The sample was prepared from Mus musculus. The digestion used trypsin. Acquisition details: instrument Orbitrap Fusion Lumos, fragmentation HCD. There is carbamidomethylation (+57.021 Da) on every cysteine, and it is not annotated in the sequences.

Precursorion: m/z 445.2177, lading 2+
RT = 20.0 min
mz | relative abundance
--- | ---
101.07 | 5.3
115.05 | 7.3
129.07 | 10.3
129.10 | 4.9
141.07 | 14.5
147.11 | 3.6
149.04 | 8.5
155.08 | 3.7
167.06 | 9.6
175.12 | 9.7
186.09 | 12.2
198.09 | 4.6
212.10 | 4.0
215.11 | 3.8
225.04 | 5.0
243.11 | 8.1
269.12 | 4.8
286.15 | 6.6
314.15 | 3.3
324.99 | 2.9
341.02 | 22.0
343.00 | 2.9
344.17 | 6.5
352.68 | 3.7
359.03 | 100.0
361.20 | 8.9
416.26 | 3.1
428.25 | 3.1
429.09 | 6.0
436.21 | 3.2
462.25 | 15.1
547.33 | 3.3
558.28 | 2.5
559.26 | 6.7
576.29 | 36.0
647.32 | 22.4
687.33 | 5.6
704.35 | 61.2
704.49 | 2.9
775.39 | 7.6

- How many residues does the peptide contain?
  It contains 9 residues.

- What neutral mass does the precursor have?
  It is 888.421 Da, since (m/z − 1.00728) × 2 gives that value.

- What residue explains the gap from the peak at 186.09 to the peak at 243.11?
  It works out to 57.02, which fits glycine (G) (residue mass 57.02).

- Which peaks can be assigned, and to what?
  175.12  y(1) +R
361.20  y(2) +W
462.25  y(3) +T
576.29  y(4) +N
647.32  y(5) +A
704.35  y(6) +G
775.39  y(7) +A
115.05  b(2) +GG
186.09  b(3) +A
243.11  b(4) +G
314.15  b(5) +A
344.17  y(2)-17
558.28  y(4)-18
559.26  y(4)-17
687.33  y(6)-17
215.11  a(4)
286.15  a(5)
436.21  p-18^2
101.07  int GA-28
129.07  int GA

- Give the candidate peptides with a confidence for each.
  GGAGANTWR
ID confidence: 99%

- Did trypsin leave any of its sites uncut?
  It has none.

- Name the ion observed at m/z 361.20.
  The signal at m/z 361.20 corresponds to y(2), namely the last 2 residues (WR), charge 1+.

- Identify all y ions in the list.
  y1, y2, y3, y4, y5, y6 and y7.

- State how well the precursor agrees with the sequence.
  The m/z should be 445.2174 in theory, so the error is +0.7 ppm.